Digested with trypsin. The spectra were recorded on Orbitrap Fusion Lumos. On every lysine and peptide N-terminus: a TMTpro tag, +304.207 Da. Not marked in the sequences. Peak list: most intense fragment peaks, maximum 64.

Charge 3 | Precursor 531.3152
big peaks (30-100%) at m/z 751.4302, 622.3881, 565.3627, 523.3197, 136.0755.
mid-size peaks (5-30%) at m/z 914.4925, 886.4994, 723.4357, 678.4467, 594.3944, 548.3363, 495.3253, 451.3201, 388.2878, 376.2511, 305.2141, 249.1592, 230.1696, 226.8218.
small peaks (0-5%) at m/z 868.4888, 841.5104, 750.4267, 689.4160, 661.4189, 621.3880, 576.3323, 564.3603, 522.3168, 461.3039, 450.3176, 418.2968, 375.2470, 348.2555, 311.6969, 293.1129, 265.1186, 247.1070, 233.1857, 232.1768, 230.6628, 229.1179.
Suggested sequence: AFVEYLNK
How sure: near certain
Mass error: -1.8 ppm
Share of listed intensity explained: 86%
Bond coverage: 7 of 7
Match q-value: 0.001
Observed mass: 1590.924 Da
Identified fragments: {"136.08": "imm(Y)", "229.12": "internal VE", "265.12": "internal EY-CO", "293.11": "internal EY", "305.21": "whole tag", "348.26": "a1", "376.25": "b1", "451.32": "y1", "495.33": "a2", "523.32": "b2", "548.34": "y2-NH3", "565.36": "y2", "594.39": "a3", "622.39": "b3", "661.42": "y3-NH3", "678.45": "y3", "723.44": "a4", "751.43": "b4", "841.51": "y4", "886.50": "a5", "914.49": "b5"}